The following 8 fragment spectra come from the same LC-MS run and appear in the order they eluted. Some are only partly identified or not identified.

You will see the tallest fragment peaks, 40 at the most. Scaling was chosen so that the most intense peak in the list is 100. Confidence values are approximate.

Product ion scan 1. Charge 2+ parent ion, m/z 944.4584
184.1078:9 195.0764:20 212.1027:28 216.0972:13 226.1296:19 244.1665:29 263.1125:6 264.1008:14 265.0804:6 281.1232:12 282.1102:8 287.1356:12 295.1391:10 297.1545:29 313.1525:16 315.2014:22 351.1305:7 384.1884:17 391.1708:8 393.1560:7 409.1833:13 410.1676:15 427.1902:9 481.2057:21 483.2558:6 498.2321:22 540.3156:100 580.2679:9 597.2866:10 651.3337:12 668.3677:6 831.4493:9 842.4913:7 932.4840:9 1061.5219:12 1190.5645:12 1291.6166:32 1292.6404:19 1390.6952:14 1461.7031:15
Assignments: 244.1665 -> y2 +PK, 315.2014 -> y3 +A, 540.3156 -> y5 +PQ, 668.3677 -> y6 +Q, 831.4493 -> y7 +Y, 932.4840 -> y8 +T, 1061.5219 -> y9 +E, 1190.5645 -> y10 +E, 1291.6166 -> y11 +T, 1390.6952 -> y12 +V, 1461.7031 -> y13 +A, 212.1027 -> b2 +NP, 427.1902 -> b4 +SQ, 498.2321 -> b5 +A, 651.3337 -> y6-NH3, 195.0764 -> b2-NH3, 281.1232 -> b3-H2O, 282.1102 -> b3-NH3, 409.1833 -> b4-H2O, 410.1676 -> b4-NH3, 481.2057 -> b5-NH3, 580.2679 -> b6-NH3, 184.1078 -> a2, 216.0972 -> SQ internal, 287.1356 -> SQA internal, 295.1391 -> PSQ-H2O internal, 297.1545 -> PQA internal, 313.1525 -> PSQ internal, 384.1884 -> PSQA internal, 483.2558 -> PSQAV internal
Proposed sequence: NPSQAVTEETYQPQAPK
Reliability: 99%
Calculated monoisotopic mass: 1886.9010 Da

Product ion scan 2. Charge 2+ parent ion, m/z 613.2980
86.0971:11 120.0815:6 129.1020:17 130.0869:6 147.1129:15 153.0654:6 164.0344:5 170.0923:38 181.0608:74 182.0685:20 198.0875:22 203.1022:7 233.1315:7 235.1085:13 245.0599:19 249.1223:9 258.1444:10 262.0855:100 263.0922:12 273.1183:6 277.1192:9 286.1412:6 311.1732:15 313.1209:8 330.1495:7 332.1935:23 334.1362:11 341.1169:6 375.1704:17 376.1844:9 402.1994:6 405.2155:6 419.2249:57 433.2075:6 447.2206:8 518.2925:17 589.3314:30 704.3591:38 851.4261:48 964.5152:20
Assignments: 147.1129 -> y1 +K, 332.1935 -> y3 +GQ, 419.2249 -> y4 +S, 518.2925 -> y5 +V, 589.3314 -> y6 +A, 704.3591 -> y7 +D, 851.4261 -> y8 +F, 964.5152 -> y9 +L, 262.0855 -> b2 +NM(+15.99), 375.1704 -> b3 +L, 129.1020 -> y1-H2O, 130.0869 -> y1-NH3, 258.1444 -> y2-NH3, 402.1994 -> y4-NH3, 198.0875 -> b2-CH4SO, 245.0599 -> b2-NH3, 311.1732 -> b3-CH4SO, 273.1183 -> SGQ internal, 286.1412 -> DAV internal, 376.1844 -> LFD internal, 433.2075 -> FDAV internal, 86.0971 -> imm. L/I, 120.0815 -> imm. F
Proposed sequence: NM(+15.99)LFDAVSGQK
Reliability: 99%
Calculated monoisotopic mass: 1224.5809 Da

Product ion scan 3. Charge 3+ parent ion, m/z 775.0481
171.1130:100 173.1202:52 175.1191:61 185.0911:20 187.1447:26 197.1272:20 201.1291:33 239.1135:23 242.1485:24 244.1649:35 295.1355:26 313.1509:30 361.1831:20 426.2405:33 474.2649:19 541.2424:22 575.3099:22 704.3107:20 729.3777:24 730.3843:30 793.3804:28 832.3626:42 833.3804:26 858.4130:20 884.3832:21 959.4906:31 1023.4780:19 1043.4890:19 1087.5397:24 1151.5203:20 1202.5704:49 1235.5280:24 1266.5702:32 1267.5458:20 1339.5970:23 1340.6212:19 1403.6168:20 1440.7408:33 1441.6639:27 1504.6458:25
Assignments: 175.1191 -> y1 +R, 361.1831 -> y3 +AD, 474.2649 -> y4 +L, 575.3099 -> y5 +T, 793.3804 -> y7 +AM(+15.99), 1023.4780 -> y9 +TE, 1151.5203 -> y10 +Q, 1266.5702 -> y11 +D, 1403.6168 -> y12 +H, 1504.6458 -> y13 +T, 171.1130 -> b2 +IG, 242.1485 -> b3 +A, 1087.5397 -> y10-CH4SO, 426.2405 -> b5-H2O
Proposed sequence: IGATTIYVTHDQTEAM(+15.99)TLADR
Reliability: 99%
Calculated monoisotopic mass: 2322.1162 Da

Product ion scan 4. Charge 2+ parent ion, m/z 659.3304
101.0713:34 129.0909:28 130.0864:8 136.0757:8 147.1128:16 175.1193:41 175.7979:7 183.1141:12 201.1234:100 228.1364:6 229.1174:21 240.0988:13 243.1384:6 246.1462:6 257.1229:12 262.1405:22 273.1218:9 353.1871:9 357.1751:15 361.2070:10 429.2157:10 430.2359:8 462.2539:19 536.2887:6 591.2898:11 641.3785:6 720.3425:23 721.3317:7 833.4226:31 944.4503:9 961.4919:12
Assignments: 147.1128 -> y1 +K, 262.1405 -> y2 +D, 361.2070 -> y3 +V, 462.2539 -> y4 +T, 591.2898 -> y5 +E, 720.3425 -> y6 +E, 833.4226 -> y7 +L, 961.4919 -> y8 +Q, 229.1174 -> b2 +DL, 357.1751 -> b3 +Q, 130.0864 -> y1-NH3, 944.4503 -> y8-NH3, 201.1234 -> a2, 257.1229 -> QQ internal, 101.0713 -> imm. Q
Proposed sequence: DLQQLEETVDK
Reliability: 99%
Calculated monoisotopic mass: 1316.6460 Da

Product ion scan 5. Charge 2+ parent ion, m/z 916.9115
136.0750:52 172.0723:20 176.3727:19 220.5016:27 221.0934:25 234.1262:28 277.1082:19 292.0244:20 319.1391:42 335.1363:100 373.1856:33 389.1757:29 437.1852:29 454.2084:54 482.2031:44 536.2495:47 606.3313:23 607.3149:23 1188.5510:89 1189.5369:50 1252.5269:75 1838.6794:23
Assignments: 606.3313 -> y5, 1252.5269 -> y11, 221.0934 -> b2 +YG, 335.1363 -> b3 +N, 482.2031 -> b4 +F, 1188.5510 -> y11-CH4SO, 454.2084 -> a4, 319.1391 -> GNF internal, 373.1856 -> WSV internal, 136.0750 -> imm. Y
Proposed sequence: YGNFVPSM(+15.99)AEDWSVSK
Reliability: 90%
Calculated monoisotopic mass: 1831.8087 Da

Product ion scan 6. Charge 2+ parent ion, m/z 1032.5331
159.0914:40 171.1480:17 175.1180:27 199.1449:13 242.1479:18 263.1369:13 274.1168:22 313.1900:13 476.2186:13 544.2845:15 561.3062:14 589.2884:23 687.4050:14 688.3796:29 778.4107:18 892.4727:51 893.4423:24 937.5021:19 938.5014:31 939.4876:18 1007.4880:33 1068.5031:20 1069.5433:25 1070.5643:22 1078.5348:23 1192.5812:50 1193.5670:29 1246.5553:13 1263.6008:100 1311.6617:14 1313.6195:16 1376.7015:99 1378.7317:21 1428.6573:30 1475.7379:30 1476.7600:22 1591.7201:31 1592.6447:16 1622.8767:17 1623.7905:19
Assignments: 175.1180 -> y1 +R, 778.4107 -> y7, 892.4727 -> y8 +N, 1007.4880 -> y9 +D, 1078.5348 -> y10 +A, 1192.5812 -> y11 +N, 1263.6008 -> y12 +A, 1376.7015 -> y13 +I, 1475.7379 -> y14 +V, 242.1479 -> b3 +LAG, 313.1900 -> b4 +A, 589.2884 -> b6 +EF, 688.3796 -> b7 +V
Proposed sequence: LAGAEFVIANADNAGQYLAR
Reliability: 99%
Calculated monoisotopic mass: 2063.0436 Da

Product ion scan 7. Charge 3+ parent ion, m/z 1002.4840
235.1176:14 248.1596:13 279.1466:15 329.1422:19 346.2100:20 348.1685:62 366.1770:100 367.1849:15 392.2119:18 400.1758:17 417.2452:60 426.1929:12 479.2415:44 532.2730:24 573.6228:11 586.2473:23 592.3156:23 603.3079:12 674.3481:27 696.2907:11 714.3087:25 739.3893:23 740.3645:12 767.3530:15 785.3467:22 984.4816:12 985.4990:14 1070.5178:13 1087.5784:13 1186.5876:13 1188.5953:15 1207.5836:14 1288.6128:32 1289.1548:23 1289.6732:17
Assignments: 248.1596 -> y2 +TK, 392.2119 -> y4 +GS, 479.2415 -> y5 +S, 739.3893 -> y7 +FL, 1188.5953 -> y11, 366.1770 -> b3 +DIH, 1207.5836 -> b20 2+, 1070.5178 -> y10-NH3, 348.1685 -> b3-H2O, 346.2100 -> VVF internal
Proposed sequence: DIHPEYRPVVFM(+15.99)DTTTGYQFLSGSTK
Reliability: 90%
Calculated monoisotopic mass: 3004.4277 Da

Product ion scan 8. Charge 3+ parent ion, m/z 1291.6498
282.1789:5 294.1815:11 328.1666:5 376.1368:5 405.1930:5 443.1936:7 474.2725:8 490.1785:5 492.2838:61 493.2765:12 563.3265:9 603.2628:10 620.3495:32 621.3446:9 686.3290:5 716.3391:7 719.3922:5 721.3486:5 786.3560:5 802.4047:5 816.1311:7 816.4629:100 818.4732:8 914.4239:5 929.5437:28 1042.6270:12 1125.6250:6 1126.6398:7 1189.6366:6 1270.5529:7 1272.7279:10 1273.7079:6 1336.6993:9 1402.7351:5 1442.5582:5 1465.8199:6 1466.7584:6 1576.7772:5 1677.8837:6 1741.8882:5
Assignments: 294.1815 -> y2 +FK, 492.2838 -> y4 +PT, 563.3265 -> y5 +A, 620.3495 -> y6 +G, 816.4629 -> y8 +PV, 929.5437 -> y9 +L, 1042.6270 -> y10 +I, 474.2725 -> y4-H2O, 1576.7772 -> y14-NH3, 621.3446 -> b6-H2O, 1336.6993 -> b13-H2O, 376.1368 -> PMM(+15.99) internal, 490.1785 -> PMM(+15.99)N internal, 603.2628 -> PMM(+15.99)NI internal
Proposed sequence: VLPTPMM(+15.99)NIINGGSHSDAPIAFQEFM(+15.99)ILPVGAPTFK
Reliability: 25%
Other possibilities: VLPTPM(+15.99)M(+15.99)NIINGGSHSDAPIAFQEFMILPVGAPTFK, 20%; VLPTPM(+15.99)MNIINGGSHSDAPIAFQEFM(+15.99)ILPVGAPTFK, 15%

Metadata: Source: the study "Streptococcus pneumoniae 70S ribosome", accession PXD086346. Origin (species): Streptococcus pneumoniae TIGR4. The study checks for ribosomal protein bL27 and its N-terminal processing in purified 70S ribosomes of Streptococcus pneumoniae. Ribosomes from wild-type TIGR4 are compared with those from a TIGR4 mutant lacking the Prp protease, one run each. Recorded for this sample: strain: TIGR4; material: purified 70S ribosome; genotype: wild type; extract: in-gel trypsin digest, three gel slices. For digestion, trypsin was used. Run on Q Exactive HF.